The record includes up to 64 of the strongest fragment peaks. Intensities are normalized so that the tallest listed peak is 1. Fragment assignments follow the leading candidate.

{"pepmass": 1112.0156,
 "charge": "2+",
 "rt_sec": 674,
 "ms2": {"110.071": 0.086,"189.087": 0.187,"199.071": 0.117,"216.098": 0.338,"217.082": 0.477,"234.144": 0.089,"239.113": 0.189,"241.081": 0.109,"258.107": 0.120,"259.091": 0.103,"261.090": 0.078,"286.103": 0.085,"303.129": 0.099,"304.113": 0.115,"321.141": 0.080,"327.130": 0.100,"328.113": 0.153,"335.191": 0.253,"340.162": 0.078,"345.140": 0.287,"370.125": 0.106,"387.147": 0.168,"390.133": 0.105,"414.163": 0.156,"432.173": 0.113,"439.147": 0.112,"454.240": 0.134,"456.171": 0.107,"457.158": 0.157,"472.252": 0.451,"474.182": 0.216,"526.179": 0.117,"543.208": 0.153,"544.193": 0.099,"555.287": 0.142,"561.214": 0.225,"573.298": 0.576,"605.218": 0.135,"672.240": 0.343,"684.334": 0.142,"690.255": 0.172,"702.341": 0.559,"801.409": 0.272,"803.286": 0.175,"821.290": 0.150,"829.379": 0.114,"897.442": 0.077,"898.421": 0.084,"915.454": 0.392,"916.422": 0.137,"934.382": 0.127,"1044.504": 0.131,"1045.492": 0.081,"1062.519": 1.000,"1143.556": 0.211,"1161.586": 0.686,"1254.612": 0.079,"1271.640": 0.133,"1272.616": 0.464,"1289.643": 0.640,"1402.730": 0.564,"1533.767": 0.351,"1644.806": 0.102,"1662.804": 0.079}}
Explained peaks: 110.071 = imm. H, 189.087 = a2+, 199.071 = b2-H2O+, 216.098 = internal-SQ, 217.082 = b2+, 234.144 = y2+, 239.113 = internal-TH, 241.081 = internal-EE-H2O, 258.107 = internal-QE, 259.091 = internal-EE, 261.090 = internal-EM, 286.103 = b3-H2O+, 304.113 = b3+, 327.130 = internal-ESQ-H2O, 335.191 = y3+, 340.162 = internal-THT, 345.140 = internal-ESQ, 387.147 = internal-QEE, 390.133 = internal-EEM, 414.163 = b4-H2O+, 432.173 = b4+, 454.240 = y4-H2O+, 472.252 = y4+, 474.182 = internal-ESQE, 543.208 = b5-H2O+, 544.193 = b5-NH3+, 555.287 = y5-H2O+, 561.214 = b5+, 573.298 = y5+, 672.240 = b6-H2O+, 684.334 = y6-H2O+, 690.255 = b6+, 702.341 = y6+, 801.409 = y7+, 803.286 = b7-H2O+, 821.290 = b7+, 897.442 = y8-H2O+, 898.421 = y8-NH3+, 915.454 = y8+, 934.382 = b8+, 1044.504 = y9-H2O+, 1045.492 = y9-NH3+, 1062.519 = y9+, 1161.586 = y10+, 1271.640 = y11-H2O+, 1272.616 = y11-NH3+, 1289.643 = y11+, 1402.730 = y12+, 1533.767 = y13+, 1644.806 = y14-H2O+, 1662.804 = y14+
Peptide matches:
#1 SESQEEMLQVFNVETHTSK, probability 0.99
Elemental formula: C93H147N25O36S | Theoretical neutral mass: 2222.0161 Da | Error: +0.2 ppm | Backbone bonds with an ion: 16 of 18 | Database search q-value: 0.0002 | Observed mass: 2222.017 Da

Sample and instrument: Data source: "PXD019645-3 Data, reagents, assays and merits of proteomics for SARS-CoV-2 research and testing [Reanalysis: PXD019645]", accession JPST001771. Cell lysates digested, peptides fractionated into many fractions (possibly stable isotope labelled), analysed by LC-MS/MS on an Orbitrap Fusion Lumos; reanalysed with MaxQuant. Experimental condition: material: cells. The digest was prepared with trypsin. The mass spectrometer was Orbitrap Fusion Lumos.